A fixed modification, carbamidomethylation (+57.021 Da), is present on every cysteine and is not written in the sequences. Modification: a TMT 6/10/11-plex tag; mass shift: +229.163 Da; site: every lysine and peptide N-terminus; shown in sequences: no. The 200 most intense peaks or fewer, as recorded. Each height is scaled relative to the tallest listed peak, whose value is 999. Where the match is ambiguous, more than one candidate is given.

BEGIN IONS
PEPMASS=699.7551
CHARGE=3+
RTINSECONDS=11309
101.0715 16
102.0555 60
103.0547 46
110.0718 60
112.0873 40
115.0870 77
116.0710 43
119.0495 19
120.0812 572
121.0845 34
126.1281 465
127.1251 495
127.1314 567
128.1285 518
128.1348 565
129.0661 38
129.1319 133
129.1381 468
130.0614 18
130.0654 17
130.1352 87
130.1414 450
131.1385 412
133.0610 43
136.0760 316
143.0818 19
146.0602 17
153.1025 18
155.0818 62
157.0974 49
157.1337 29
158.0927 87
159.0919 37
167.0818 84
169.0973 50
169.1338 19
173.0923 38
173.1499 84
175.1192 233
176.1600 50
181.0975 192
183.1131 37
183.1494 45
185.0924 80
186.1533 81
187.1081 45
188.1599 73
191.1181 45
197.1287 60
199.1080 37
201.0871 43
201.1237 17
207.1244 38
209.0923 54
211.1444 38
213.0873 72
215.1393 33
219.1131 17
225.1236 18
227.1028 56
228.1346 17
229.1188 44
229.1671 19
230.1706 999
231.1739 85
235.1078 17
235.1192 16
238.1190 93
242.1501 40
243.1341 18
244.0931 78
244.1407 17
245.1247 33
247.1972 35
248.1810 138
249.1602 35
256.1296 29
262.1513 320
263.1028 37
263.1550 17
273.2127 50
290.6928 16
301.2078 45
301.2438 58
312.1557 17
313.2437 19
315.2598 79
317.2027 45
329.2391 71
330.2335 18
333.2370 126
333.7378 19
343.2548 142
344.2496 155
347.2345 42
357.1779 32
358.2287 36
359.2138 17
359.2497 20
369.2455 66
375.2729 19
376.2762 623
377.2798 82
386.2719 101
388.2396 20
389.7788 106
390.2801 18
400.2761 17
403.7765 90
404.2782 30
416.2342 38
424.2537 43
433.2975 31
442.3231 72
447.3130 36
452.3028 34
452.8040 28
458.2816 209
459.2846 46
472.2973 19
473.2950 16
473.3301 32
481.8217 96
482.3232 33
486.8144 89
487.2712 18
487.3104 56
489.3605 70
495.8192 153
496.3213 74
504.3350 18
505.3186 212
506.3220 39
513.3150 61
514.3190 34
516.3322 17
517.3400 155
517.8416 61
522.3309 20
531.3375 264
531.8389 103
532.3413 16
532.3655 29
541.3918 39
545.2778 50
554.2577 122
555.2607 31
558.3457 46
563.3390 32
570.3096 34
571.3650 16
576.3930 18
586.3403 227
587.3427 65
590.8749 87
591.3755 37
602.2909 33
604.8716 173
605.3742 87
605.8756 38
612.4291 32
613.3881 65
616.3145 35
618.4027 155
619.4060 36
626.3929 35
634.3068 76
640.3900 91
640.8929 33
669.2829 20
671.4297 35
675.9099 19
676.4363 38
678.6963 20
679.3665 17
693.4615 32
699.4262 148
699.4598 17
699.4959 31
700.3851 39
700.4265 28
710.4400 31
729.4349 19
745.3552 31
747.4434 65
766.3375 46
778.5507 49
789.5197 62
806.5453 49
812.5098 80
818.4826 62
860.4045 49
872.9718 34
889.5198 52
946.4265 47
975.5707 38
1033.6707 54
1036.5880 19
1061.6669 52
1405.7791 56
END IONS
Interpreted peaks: y1 (376.2762), y2 (505.3186), y3 (618.4027), y4 (747.4434), y5 (818.4826), y6 (889.5198), y7 (1036.5880), b1 (386.2719), b3(2+) (290.6928), b4 (693.4615), b4(2+) (347.2345), b5 (806.5453), b5(2+) (403.7765), b6(2+) (452.3028), b7(2+) (495.8192), b8 (1061.6669), b8(2+) (531.3375), b9(2+) (604.8716), b10(2+) (640.3900), b11(2+) (675.9099), y1-NH3 (359.2497), y2-H2O (487.3104), y4-H2O (729.4349), b4-NH3 (676.4363), b5-NH3 (789.5197), b7-H2O(2+) (486.8144), b8-H2O(2+) (522.3309), a5 (778.5507), a8 (1033.6707), int PSA-H2O (238.1190), int PSA (256.1296), Imm-E (102.0555), Imm-R-NH3 (112.0873), Imm-F (120.0812), cleaved tag (230.1706), tag reporter (126.1281), tag reporter (127.1251), tag reporter (127.1314), tag reporter (128.1285), tag reporter (128.1348), tag reporter (129.1319), tag reporter (129.1381), tag reporter (130.1352), tag reporter (130.1414), tag reporter (131.1385), Imm-F M+1 (121.0845), cleaved tag M+1 (231.1739), y1 M+1 (377.2798), b5(2+) M+1 (404.2782), b6(2+) M+1 (452.8040), b7(2+) M+1 (496.3213), y2 M+1 (506.3220), b8(2+) M+1 (531.8389), b8(2+) M+2 (532.3413), b9(2+) M+1 (605.3742), b9(2+) M+2 (605.8756), y3 M+1 (619.4060), b10(2+) M+1 (640.8929)
Match: RPPLLPSAFAAELEK (99%)
Theoretical neutral mass: 2096.2400 Da
Intensity explained: 55%
Bonds covered: 13 of 14
Measured neutral mass: 2096.243 Da

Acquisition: The analysed material came from Emiliania huxleyi. Enzymatic digestion was performed using trypsin. How were the spectra acquired? On Q Exactive HF, using HCD.